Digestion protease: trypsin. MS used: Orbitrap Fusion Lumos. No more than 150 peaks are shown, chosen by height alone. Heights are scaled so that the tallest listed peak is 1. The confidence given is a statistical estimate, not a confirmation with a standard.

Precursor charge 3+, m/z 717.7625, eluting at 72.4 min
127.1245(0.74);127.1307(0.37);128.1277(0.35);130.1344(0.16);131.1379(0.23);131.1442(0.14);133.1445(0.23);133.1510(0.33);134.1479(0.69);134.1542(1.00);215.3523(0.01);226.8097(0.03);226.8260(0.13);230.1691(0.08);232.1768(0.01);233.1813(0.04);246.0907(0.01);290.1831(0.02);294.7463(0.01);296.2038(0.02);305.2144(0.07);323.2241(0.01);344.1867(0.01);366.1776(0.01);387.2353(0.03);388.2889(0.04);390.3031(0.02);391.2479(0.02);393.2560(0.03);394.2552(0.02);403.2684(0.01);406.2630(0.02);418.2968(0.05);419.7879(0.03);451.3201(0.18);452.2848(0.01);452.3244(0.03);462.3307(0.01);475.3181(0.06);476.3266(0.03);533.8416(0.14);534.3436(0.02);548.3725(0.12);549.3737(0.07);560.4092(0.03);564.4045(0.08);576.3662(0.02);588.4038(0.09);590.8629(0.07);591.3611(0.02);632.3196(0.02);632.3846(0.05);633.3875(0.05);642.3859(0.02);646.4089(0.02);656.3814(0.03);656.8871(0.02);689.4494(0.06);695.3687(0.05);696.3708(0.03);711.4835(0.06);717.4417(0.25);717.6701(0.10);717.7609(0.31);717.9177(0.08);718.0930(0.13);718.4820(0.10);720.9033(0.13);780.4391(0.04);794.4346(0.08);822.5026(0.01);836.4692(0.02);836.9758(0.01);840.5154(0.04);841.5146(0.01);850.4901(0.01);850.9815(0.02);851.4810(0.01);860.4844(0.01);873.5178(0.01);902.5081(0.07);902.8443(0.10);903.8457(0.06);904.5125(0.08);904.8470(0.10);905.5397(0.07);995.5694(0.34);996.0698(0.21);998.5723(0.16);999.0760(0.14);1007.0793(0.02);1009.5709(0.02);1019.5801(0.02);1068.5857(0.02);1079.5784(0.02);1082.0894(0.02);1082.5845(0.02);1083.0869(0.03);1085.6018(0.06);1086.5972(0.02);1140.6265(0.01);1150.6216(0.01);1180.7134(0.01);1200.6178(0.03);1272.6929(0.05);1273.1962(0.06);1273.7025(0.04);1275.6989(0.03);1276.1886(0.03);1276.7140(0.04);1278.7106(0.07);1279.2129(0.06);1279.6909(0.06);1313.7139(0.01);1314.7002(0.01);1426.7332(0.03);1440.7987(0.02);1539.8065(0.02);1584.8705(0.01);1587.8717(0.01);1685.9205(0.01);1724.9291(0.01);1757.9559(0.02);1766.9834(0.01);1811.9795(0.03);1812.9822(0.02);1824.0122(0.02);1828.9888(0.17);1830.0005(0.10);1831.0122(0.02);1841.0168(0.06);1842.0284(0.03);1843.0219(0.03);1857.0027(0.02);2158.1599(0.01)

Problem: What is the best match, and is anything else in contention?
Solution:
- (tmtpro)-TK(tmtpro)IDNMEFLK(tmtpro) (0.99)

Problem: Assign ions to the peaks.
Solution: 134.1542 is reporter, 127.1245 is reporter, 134.1479 is reporter, 127.1307 is reporter, 128.1277 is reporter, 133.1510 is reporter, 717.7609 is parent^3+, 131.1379 is reporter, 133.1445 is reporter, 451.3201 is y1, 130.1344 is reporter, 131.1442 is reporter, 533.8416 is b4^2+, 718.0930 is parent^3+ iso1, 720.9033 is b7^2+, 794.4346 is b8^2+, 564.4045 is y2, 590.8629 is b5^2+, 305.2144 is cleaved tag, 711.4835 is y3, 1085.6018 is y6, 840.5154 is y4, 656.3814 is b6^2+, 419.7879 is b2^2+, 452.3244 is y1 iso1, 1200.6178 is y7, 850.9815 is b9^2+, 656.8871 is b6^2+ iso1, 534.3436 is b4^2+ iso1, 406.2630 is b1, 1086.5972 is y6 iso1, 1068.5857 is y6-NH3, 591.3611 is b5^2+ iso1, 1440.7987 is b7, 851.4810 is b9^2+ iso1, 1313.7139 is y8, 873.5178 is y9^2+, 1587.8717 is b8, 822.5026 is y4-H2O, 841.5146 is y4 iso1, 1180.7134 is b5

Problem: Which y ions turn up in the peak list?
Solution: y1, y2, y3, y4, y6, y7, y8 and y9.

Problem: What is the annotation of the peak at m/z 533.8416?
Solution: The signal at m/z 533.8416 is annotated b4^2+: the first 4 residues (TKID), charge 2+.